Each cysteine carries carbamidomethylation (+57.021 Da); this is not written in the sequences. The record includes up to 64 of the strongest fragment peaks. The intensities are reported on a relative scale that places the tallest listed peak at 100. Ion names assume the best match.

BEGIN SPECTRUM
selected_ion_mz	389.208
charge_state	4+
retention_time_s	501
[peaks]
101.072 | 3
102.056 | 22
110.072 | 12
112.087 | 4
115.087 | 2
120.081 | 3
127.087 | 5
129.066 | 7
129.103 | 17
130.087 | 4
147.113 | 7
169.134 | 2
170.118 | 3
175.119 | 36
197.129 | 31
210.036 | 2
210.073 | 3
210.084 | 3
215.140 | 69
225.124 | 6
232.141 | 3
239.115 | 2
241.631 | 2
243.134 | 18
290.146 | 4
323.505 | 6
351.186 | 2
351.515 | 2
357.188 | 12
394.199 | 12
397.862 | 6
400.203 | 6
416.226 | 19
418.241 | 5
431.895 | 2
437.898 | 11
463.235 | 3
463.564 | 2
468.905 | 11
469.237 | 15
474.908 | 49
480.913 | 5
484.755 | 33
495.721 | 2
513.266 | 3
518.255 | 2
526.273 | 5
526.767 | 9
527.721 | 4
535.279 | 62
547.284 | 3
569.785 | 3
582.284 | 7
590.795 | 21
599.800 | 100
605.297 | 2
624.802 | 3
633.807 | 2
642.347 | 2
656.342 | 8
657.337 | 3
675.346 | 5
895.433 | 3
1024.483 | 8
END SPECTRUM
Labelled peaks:
175.119  y1 +R
290.146  y2 +D
418.241  y3 +K
547.284  y4 +E
675.346  y5 +Q
416.226  y6 2+ +R
484.755  y7 2+ +H
323.505  y7 3+
535.279  y8 2+ +T
357.188  y8 3+
599.800  y9 2+ +E
400.203  y9 3+
656.342  y10 2+ +I
437.898  y10 3+
480.913  y11 3+ +E
243.134  b2 +IE
657.337  y5-H2O
526.273  y8-H2O 2+
526.767  y8-NH3 2+
590.795  y9-H2O 2+
225.124  b2-H2O
215.140  a2
239.115  internal TH
101.072  Imm-Q
102.056  Imm-E
110.072  Imm-H
112.087  Imm-R-NH3
Peptide call: IEIETHRQEKDR (confidence 0.99)
Molecular formula: C64H108N22O23
Monoisotopic mass: 1552.7958 Da
Bonds covered: 11 of 11
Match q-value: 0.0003
From protein: Major antigen-like (LOC116302485, A0A6P8ILG1)
Position in protein: 2006-2017
Precursor neutral mass: 1552.803 Da

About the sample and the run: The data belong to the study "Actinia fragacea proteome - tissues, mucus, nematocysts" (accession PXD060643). Organism(s): Actinia fragacea. Protein digestion was performed with trypsin. Fragmentation by HCD; spectra measured on Q Exactive HF.